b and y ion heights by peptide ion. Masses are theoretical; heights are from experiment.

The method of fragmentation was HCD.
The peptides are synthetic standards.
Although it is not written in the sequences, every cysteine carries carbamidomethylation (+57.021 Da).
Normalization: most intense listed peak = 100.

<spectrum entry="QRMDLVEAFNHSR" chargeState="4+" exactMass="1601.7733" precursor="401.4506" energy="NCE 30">
<mz>175.119 200.109 262.151 285.167 330.664 366.183 399.210 430.704 513.253 531.234 644.318 660.321 731.358 860.401</mz>
<h>54.7 4.7 27.8 7.3 27.7 33.6 25.2 26.1 47.1 100.0 62.1 40.2 18.6 9.8</h>
<ann>"y1" "y3^2+" "y2" "b2" "y5^2+" "y6^2+" "y3" "y7^2+" "y4" "b4" "b5" "y5" "y6" "y7"</ann>
</spectrum>

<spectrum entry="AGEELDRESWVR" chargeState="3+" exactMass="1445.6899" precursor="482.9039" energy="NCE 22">
<mz>129.066 175.119 230.637 258.108 274.153 274.187 386.185 387.151 416.725 450.707 460.267 474.238 494.223 500.235 530.780 547.299 595.302 615.262 659.823 676.341 688.334 771.363 900.406 987.438</mz>
<h>20.9 1.6 0.7 8.9 0.9 2.6 1.0 4.4 6.5 1.6 5.3 28.6 1.5 1.8 39.3 4.2 67.0 0.3 64.1 1.5 100.0 0.3 0.3 0.2</h>
<ann>"b2" "y1" "y3^2+" "b3" "y4^2+" "y2" "b7^2+" "b4" "y6^2+" "b8^2+" "y3" "y7^2+" "b9^2+" "b5" "y8^2+" "y4" "y9^2+" "b6" "y10^2+" "y5" "y11^2+" "b7" "b8" "b9"</ann>
</spectrum>

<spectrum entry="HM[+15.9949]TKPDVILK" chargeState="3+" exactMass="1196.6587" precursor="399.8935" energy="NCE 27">
<mz>147.113 257.626 260.197 285.102 306.152 342.718 363.666 373.281 386.149 406.766 413.200 457.289 469.742 472.349 514.244 526.284 530.807 587.376 684.429 726.324 825.392 938.476</mz>
<h>95.6 7.5 33.5 38.8 9.6 98.5 34.3 16.4 19.2 4.9 76.5 7.0 100.0 24.9 23.7 28.6 35.9 22.4 61.8 9.8 6.6 8.8</h>
<ann>"y1" "b4^2+" "y2" "b2" "b5^2+" "y6^2+" "b6^2+" "y3" "b3" "y7^2+" "b7^2+" "y8^2+" "b8^2+" "y4" "b4" "b9^2+" "y9^2+" "y5" "y6" "b6" "b7" "b8"</ann>
</spectrum>

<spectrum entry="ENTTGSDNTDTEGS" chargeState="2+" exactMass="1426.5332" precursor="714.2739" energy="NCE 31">
<mz>106.050 163.071 244.093 292.114 345.140 393.162 705.269 920.359 982.360 1035.386 1083.407</mz>
<h>55.4 100.0 40.5 20.7 36.4 25.0 24.5 6.4 9.8 17.7 10.5</h>
<ann>"y1" "y2" "b2" "y3" "b3" "y4" "b7" "b9" "y10" "b10" "y11"</ann>
</spectrum>

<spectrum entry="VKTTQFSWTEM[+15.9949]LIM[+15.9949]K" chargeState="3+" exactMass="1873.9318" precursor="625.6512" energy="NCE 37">
<mz>147.113 228.171 279.666 294.148 329.218 334.180 407.232 449.225 520.316 558.325 604.801 667.352 705.393 791.403 792.425 796.394 897.442 978.504 1083.521 1170.553 1208.595</mz>
<h>33.9 33.8 2.8 100.0 9.9 2.3 45.1 2.3 33.1 18.0 2.4 35.0 14.6 2.3 22.0 31.9 38.1 5.3 6.6 4.9 2.6</h>
<ann>"y1" "b2" "b5^2+" "y2" "b3" "y5^2+" "y3" "y7^2+" "y4" "b5" "b10^2+" "y5" "b6" "b13^2+" "b7" "y6" "y7" "b8" "y8" "y9" "b10"</ann>
</spectrum>